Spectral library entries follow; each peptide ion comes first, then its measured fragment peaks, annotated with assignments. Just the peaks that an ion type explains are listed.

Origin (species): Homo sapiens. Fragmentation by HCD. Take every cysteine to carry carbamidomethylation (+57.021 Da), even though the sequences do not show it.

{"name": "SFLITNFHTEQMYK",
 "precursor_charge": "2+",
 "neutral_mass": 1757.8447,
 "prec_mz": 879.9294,
 "peaks": [[120.081, 7.5, "F immonium"], [129.102, 12.9, "y1-H2O"], [130.086, 12.4, "y1-NH3"], [136.076, 15.4, "Y immonium"], [147.113, 14.4, "y1"], [207.113, 71.2, "a2"], [215.139, 16.2, "internal-IT"], [235.108, 100.0, "b2"], [310.176, 17.5, "y2"], [348.191, 49.3, "b3"], [496.217, 7.6, "internal-HTEQ"], [500.227, 8.2, "internal-TNFH"], [569.269, 13.1, "y4"], [698.317, 14.1, "y5"], [799.365, 18.1, "y6"], [936.422, 20.1, "y7"], [1083.497, 10.8, "y8"], [1197.534, 10.8, "y9"], [1298.583, 22.5, "y10"]]}
Confidence: very strong